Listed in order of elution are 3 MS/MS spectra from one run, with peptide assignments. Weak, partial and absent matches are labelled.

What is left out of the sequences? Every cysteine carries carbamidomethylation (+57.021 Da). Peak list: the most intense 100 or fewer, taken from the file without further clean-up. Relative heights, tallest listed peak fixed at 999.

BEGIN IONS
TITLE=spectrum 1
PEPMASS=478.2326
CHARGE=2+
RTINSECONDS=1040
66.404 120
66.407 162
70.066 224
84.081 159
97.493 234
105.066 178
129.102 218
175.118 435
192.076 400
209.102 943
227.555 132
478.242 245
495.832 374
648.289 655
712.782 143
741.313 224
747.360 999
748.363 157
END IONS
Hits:
* AHVENTER: strong, 90%
What each peak is: 747.360 y6; 209.102 b2; 648.289 y5; 175.118 y1; 748.363 y6 13C

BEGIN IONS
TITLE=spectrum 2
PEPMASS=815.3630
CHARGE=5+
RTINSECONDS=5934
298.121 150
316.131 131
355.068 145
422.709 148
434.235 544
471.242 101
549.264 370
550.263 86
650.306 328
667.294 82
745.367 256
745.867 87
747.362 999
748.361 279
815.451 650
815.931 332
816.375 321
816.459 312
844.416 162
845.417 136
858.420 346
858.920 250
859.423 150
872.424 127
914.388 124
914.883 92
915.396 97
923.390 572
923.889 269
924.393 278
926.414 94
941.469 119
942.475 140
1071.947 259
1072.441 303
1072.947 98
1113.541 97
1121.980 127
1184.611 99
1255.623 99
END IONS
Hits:
* EETGHLMQAEDTSHHAAPMSVPEPHAATVS[Phospho]PPTDGTTR: moderate, 80%
* EETGHLMQAEDTSHHAAPMSVPEPHAAT[Phospho]VSPPTDGTTR: very weak, 10%
Too few site-determining ions to place the modification firmly.
What each peak is under the best match: 747.362 y7; 923.390 b17++; 434.235 y4; 549.264 y5; 858.420 y17-H3PO4++; 650.306 y6; 1072.441 b20-H2O++ 13C; 748.361 y7 13C; 924.393 b17++ 13C2; 923.889 b17++ 13C; 1071.947 b20-H2O++; 745.367 y15-H3PO4++; 858.920 y17-H3PO4++ 13C; 844.416 y8; 859.423 y17-H3PO4++ 13C2; 298.121 internal-PMS-H2O; 422.709 y8++; 845.417 y8 13C; 316.131 internal-PMS; 1121.980 b21-NH3++; 914.388 b17-H2O++; 1255.623 y13-H3PO4; 1184.611 y12-H3PO4; 1072.947 b20-H2O++ 13C2; 1113.541 y11-H3PO4; 926.414 b8; 914.883 b17-H2O++ 13C; 745.867 y15-H3PO4++ 13C; 550.263 y5 13C; 667.294 b6

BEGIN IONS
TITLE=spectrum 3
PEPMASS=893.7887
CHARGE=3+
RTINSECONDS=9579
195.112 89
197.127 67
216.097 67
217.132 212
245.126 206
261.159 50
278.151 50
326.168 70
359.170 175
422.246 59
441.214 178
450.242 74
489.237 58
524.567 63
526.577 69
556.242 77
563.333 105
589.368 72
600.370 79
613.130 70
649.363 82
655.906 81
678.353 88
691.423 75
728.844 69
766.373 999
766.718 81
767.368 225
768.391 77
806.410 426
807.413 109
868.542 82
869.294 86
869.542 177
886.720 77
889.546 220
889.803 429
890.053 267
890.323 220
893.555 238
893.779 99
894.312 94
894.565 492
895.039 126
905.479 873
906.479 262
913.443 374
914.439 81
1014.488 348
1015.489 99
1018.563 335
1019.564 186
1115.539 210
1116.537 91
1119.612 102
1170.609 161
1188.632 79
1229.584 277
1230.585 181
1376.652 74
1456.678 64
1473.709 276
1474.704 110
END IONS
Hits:
* AQLHLDQVLTSPFNTTFPLDYMK: weak, 50%
* AQIHLDQVITSPFNTTFPLDYMK: weak, 50%
The I/L forms fit the peaks equally well.
What each peak is under the best match: 766.373 y6; 905.479 b8; 806.410 b7; 913.443 y7; 1014.488 y8; 1018.563 b9; 1229.584 y10; 1473.709 y12; 906.479 b8 13C; 217.132 internal-PF-CO; 1115.539 y9; 245.126 internal-PF; 1019.564 b9 13C; 1230.585 y10 13C; 441.214 y3; 359.170 internal-PFN; 1474.704 y12 13C; 807.413 b7 13C; 563.333 b5; 1119.612 b10; 893.779 parent+++; 1015.489 y8 13C; 1116.537 y9 13C; 678.353 b6; 914.439 y7 13C; 1188.632 b11-H2O; 556.242 y4; 1376.652 y11; 450.242 b4; 326.168 internal-PLD; 728.844 y12-NH3++; 216.097 internal-NT; 1456.678 y12-NH3; 422.246 a4; 278.151 y2

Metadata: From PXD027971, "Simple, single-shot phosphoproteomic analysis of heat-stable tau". The study's record names Macaca mulatta and Rattus norvegicus. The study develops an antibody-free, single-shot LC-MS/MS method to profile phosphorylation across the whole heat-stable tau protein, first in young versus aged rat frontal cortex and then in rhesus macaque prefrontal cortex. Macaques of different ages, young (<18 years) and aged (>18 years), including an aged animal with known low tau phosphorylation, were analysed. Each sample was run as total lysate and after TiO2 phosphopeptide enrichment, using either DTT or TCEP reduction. Sample details: material: dorsolateral prefrontal cortex; time: 7 years of age; age group: young; extract: heat-stable fraction, total lysate (unenriched). The protein sample was treated with trypsin for digestion. Spectra from Q Exactive.